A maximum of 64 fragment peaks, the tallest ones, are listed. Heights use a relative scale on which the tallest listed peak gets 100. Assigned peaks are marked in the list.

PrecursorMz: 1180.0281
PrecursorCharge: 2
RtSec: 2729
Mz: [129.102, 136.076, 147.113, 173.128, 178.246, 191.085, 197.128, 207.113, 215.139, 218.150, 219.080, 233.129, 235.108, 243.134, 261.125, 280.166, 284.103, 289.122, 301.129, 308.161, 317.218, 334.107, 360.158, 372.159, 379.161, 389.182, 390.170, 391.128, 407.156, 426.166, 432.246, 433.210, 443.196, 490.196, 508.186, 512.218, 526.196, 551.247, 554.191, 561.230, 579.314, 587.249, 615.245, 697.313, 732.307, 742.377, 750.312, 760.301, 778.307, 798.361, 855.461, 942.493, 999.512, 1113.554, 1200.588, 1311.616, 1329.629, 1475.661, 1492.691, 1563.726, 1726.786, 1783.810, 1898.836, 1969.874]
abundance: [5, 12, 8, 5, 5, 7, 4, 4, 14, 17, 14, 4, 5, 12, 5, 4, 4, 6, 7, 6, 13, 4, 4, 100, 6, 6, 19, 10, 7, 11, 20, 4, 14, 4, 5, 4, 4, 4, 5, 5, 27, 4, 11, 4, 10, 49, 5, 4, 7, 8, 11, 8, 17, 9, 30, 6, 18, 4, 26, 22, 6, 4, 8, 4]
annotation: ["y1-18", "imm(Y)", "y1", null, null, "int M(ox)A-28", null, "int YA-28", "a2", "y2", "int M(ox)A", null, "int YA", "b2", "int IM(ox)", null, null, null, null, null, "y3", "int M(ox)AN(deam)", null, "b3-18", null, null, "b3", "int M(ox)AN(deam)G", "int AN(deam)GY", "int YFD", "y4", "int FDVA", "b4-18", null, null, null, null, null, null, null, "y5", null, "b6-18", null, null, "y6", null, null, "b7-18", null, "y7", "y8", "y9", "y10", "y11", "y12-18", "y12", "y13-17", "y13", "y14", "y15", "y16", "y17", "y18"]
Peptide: EIM(ox)AN(deam)GYAYESNGSIYFDVAK
Est. probability: 99%
Modified residues: oxidation on M3 and deamidation on N5
Molecular formula: C105H151N23O37S
Calculated monoisotopic mass: 2358.0362 Da
Precursor error: +2.3 ppm
Intensity explained: 82%
Bonds covered: 19 of 20
Source protein: Cysteine--tRNA ligase (cysS, A0AAJ3RGN5)
Organism: Prevotella intermedia
Residues the ladder does not order: E1-I2

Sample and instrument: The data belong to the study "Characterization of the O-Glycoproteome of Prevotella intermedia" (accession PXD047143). The sample analysed here came from Prevotella intermedia ATCC 25611 = DSM 20706. Sample conditions: strain: ATCC 25611. Proteins were subjected to digestion with trypsin. Instrument: Orbitrap Fusion Lumos (fragmentation by HCD).